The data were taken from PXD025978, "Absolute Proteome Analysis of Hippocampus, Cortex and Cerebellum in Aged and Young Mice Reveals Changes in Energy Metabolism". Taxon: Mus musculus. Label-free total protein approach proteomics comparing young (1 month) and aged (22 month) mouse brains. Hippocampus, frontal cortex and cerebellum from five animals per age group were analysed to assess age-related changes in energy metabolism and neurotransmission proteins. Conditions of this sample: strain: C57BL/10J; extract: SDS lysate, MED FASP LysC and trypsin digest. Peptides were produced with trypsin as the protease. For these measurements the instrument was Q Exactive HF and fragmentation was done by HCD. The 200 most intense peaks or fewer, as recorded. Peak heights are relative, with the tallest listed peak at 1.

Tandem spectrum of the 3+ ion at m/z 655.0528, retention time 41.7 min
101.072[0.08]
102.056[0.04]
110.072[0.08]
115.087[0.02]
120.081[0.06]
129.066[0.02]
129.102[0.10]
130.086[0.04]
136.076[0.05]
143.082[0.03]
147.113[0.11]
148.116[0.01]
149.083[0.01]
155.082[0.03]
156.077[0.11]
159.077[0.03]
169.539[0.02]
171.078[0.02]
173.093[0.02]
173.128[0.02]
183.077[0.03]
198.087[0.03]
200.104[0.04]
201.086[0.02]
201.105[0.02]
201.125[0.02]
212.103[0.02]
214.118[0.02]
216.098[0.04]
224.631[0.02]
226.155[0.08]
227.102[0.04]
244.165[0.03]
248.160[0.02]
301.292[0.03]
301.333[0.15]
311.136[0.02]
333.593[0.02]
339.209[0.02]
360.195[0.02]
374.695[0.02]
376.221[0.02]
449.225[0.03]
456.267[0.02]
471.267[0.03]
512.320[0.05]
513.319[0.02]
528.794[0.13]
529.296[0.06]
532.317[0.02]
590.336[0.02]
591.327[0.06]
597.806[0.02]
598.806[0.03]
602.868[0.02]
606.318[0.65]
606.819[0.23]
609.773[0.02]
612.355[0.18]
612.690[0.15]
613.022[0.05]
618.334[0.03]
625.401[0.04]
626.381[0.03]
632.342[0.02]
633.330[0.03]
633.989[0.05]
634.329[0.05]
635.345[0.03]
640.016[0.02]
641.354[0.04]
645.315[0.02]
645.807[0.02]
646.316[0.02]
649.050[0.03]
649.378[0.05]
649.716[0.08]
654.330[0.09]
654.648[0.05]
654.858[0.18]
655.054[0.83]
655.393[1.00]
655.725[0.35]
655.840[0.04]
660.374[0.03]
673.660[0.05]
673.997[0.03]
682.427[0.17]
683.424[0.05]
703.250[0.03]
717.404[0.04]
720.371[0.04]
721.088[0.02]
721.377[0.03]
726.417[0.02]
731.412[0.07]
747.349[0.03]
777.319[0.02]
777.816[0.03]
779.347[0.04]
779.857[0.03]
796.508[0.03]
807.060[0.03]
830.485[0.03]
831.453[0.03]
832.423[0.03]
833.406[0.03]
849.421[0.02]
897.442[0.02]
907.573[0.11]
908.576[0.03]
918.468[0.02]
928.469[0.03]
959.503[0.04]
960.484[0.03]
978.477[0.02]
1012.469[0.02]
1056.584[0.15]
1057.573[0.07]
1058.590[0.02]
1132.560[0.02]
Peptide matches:
- RLLELGPKPEVAQQTRK - 99%
Elemental formula: C86H151N27O25 | Calculated monoisotopic mass: 1962.1374 Da | Precursor error: -0.4 ppm | Bond coverage: 9 of 16 | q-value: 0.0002 | From protein: Coatomer subunit alpha (Copa, Q8CIE6) | Stretches of unproven order: R1-E4, P7-K8, P9-E10, Q14-R16
Fragment ions:
  101.07 Imm-Q
  102.06 Imm-E
  129.10 y1-H2O+
  130.09 y1-NH3+
  147.11 y1+
  148.12 y1+ iso1
  471.27 y8-H2O++
  512.32 b4+
  513.32 b4+ iso1
  528.79 y9++
  529.30 y9++ iso1
  532.32 y4+
  625.40 b5+
  649.05 precursor-H2O+++
  649.38 precursor-NH3+++
  649.72 precursor-NH3+++ iso1
  655.05 precursor+++
  655.39 precursor+++ iso1
  655.73 precursor+++ iso2
  660.37 y5+
  682.43 b6+
  717.40 y13-H2O++
  726.42 y13++
  731.41 y6+
  830.49 y7+
  907.57 b8+
  908.58 b8+ iso1
  1056.58 y9+